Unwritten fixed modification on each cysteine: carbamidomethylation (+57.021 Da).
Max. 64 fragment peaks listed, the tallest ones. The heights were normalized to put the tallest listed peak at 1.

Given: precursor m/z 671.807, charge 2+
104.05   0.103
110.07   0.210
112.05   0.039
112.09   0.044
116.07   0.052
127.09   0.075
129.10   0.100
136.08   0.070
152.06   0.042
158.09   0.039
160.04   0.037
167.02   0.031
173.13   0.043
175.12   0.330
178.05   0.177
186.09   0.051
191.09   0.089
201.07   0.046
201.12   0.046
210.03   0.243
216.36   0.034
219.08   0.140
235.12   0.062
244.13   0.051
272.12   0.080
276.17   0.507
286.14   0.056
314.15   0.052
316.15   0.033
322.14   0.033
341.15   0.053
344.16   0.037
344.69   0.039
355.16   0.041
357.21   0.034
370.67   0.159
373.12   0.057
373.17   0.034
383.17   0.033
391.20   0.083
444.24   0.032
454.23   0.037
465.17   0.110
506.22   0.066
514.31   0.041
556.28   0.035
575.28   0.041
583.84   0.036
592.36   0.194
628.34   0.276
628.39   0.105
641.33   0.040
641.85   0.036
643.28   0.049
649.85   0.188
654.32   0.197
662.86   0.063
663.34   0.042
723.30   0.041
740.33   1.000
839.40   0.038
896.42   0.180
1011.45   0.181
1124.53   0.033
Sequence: MSIDGVPHDDTR
Conf.: almost certain
Alternative assignments: n/a
Modified residues: none | Molecular formula: C54H87N17O21S | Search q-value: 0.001 | Observed mass: 1341.599 Da | Stretches of unproven order: M1-S2
Fragment matches:
* 104.05 = immonium M
* 110.07 = immonium H
* 112.09 = immonium R-NH3
* 158.09 = y1-NH3
* 173.13 = int SI-CO
* 175.12 = y1
* 191.09 = a2
* 201.07 = b2-H2O
* 201.12 = int SI
* 219.08 = b2
* 235.12 = int PH
* 272.12 = int DGV
* 276.17 = y2
* 286.14 = int IDG
* 314.15 = b3-H2O
* 316.15 = int SID
* 370.67 = y6++
* 373.17 = int SIDG
* 391.20 = y3
* 465.17 = int PHDD
* 506.22 = y4
* 643.28 = y5
* 723.30 = y6-NH3
* 740.33 = y6
* 839.40 = y7
* 896.42 = y8
* 1011.45 = y9
* 1124.53 = y10

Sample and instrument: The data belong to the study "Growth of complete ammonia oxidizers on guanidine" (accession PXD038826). Organism: Candidatus Nitrospira inopinata. Proteolysis: trypsin. Spectra were recorded on Q Exactive HF using HCD fragmentation.